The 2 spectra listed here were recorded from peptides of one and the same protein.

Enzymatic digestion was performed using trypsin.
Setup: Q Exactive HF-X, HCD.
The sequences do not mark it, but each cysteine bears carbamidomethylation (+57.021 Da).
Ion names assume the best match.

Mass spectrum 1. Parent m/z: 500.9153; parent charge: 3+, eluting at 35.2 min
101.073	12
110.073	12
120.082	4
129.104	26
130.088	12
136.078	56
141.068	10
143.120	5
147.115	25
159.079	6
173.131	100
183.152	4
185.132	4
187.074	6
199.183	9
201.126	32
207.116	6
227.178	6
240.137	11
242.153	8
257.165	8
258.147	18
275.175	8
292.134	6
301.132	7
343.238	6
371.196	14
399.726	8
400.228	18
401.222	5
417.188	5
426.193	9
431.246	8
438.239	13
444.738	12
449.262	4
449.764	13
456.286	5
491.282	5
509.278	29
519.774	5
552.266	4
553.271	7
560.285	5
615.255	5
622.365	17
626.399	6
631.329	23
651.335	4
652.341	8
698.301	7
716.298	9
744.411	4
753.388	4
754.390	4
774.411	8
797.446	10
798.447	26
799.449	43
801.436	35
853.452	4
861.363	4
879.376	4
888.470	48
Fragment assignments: 136.078: Y immonium | 509.278: y4 | 129.104: y1-H2O | 147.115: y1 | 258.147: y2-NH3 | 622.365: y5 | 438.239: y3 | 110.073: H immonium | 130.088: y1-NH3 | 101.073: Q immonium | 275.175: y2 | 257.165: y2-H2O | 698.301: b6-H2O | 159.079: a2 | 187.074: b2 | 615.255: b5 | 879.376: b7 | 861.363: b7-H2O
What it could be:
1) ADYHQTYLAYQK: firm

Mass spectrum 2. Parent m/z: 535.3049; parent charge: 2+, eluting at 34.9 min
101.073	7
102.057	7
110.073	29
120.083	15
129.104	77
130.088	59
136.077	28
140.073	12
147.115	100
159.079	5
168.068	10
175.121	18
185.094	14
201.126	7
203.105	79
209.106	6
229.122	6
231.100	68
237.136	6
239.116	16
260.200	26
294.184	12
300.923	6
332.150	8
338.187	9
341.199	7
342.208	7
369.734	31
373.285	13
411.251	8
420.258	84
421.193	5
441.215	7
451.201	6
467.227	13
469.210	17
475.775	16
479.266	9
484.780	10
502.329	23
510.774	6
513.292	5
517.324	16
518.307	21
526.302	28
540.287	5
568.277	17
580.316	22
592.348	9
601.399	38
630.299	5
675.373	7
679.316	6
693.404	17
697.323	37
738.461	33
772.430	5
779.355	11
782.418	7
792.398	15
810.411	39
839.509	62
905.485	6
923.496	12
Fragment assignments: 147.115: y1 | 420.258: y7^2 | 203.105: a2 | 129.104: y1-H2O | 231.100: b2 | 839.509: y7 | 130.088: y1-NH3 | 810.411: b7 | 601.399: y5 | 697.323: b6 | 738.461: y6 | 369.734: y6^2 | 110.073: H immonium | 526.302: prec-H2O^2 | 260.200: y2 | 502.329: y4 | 469.210: b4 | 568.277: b5 | 475.775: y8-H2O^2 | 239.116: internal TH | 792.398: b7-H2O | 373.285: y3 | 467.227: internal ETHV | 923.496: b8 | 484.780: y8^2 | 479.266: internal HVEL | 338.187: internal THV | 411.251: y7-H2O^2 | 332.150: b3 | 782.418: a7 | 342.208: internal VEL | 201.126: internal VE-CO | 441.215: a4 | 102.057: E immonium | 451.201: b4-H2O | 237.136: internal HV | 679.316: b6-H2O | 905.485: b8-H2O | 229.122: internal VE | 540.287: a5
What it could be:
1) TETHVELLK: firm

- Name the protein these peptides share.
  DNA repair protein RecN (recN, A0A7Z8G4F2, Carnobacterium divergens).

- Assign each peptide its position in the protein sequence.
  ADYHQTYLAYQK (160-171), TETHVELLK (519-527).

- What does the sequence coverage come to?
  Coverage = 21/565 residues = 4%.